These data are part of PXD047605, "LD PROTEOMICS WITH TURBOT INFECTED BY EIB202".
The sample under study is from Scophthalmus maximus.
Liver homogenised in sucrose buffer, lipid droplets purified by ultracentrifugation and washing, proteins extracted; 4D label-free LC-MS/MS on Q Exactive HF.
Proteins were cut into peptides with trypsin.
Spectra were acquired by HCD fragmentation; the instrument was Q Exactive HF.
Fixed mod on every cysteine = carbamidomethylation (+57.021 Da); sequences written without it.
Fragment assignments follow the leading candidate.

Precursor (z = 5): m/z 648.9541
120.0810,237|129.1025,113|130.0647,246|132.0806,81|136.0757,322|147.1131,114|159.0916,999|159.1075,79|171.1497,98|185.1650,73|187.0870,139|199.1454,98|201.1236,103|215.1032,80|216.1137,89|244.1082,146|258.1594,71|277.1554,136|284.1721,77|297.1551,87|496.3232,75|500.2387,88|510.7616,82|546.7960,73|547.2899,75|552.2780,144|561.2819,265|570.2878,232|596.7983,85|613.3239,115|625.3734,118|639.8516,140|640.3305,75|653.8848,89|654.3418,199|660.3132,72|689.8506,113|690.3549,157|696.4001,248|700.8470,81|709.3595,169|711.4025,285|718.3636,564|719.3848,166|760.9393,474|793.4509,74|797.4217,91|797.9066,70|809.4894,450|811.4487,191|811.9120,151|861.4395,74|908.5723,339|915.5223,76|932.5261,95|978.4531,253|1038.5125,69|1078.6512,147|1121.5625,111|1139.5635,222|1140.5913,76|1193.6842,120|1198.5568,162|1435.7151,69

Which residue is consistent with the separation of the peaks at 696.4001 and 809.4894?
Between the peaks lies a gap of 113.0893, matching leucine or isoleucine (L/I), for which the residue mass is 113.0841.

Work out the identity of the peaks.
y1-H2O 129.1025; y1 147.1131; imm W 159.0916; internal VV-CO 171.1497; internal VV 199.1454; internal VD 215.1032; internal GW-CO 216.1137; internal GW 244.1082; y2 284.1721; internal PAAG 297.1551; y4 496.3232; b9-H2O++ 510.7616; b10-H2O++ 561.2819; b10++ 570.2878; y5 625.3734; y12++ 653.8848; b12++ 654.3418; b13++ 689.8506; b13++ M+1 690.3549; y6 696.4001; b14-H2O++ 709.3595; y13++ 711.4025; b14++ 718.3636; y14++ 760.9393; y7 809.4894; y8 908.5723; b9 1038.5125; y10 1078.6512; b10-H2O 1121.5625; b10 1139.5635; y11 1193.6842; b14 1435.7151

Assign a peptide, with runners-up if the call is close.
KAEHQTELTTPAAGWVVDLDGLVLAEVLHK
Certainty: 0.99

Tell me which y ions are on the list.
y1, y2, y4, y5, y6, y7, y8, y10, y11, y12, y13 and y14.